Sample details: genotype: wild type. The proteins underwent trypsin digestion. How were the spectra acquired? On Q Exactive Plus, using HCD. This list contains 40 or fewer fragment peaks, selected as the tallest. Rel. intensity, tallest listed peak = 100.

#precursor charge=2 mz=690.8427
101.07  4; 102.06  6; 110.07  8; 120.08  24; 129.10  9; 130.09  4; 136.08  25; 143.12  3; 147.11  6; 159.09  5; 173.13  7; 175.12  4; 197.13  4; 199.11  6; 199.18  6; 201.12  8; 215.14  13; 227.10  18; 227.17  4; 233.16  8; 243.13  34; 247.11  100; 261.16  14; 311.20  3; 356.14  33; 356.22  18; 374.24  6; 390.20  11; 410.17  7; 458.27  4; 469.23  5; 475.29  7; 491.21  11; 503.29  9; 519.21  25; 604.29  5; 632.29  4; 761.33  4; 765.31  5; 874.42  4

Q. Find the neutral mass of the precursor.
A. That works out to 1379.671 Da: (m/z − 1.00728) × 2.

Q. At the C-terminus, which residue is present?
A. Methionine (M)

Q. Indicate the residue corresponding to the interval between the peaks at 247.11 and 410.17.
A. The two peaks differ by 163.06; this matches tyrosine (Y), residue mass 163.06.

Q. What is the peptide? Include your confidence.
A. LELFLPEEYPM
Reliability: high

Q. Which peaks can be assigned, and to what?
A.
y2: 247.11
b2: 243.13
int(PEE): 356.14
immonium Y: 136.08
int(PEEY): 519.21
immonium F: 120.08
b3: 356.22
int(PE): 227.10
int(LF): 261.16
a2: 215.14
int(ELF): 390.20
b4: 503.29
int(LF-28): 233.16
y3: 410.17
a4: 475.29
int(PE-28): 199.11
int(LFL): 374.24
immonium E: 102.06
y6: 765.31
int(LPEE): 469.23

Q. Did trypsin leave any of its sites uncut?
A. The peptide contains none.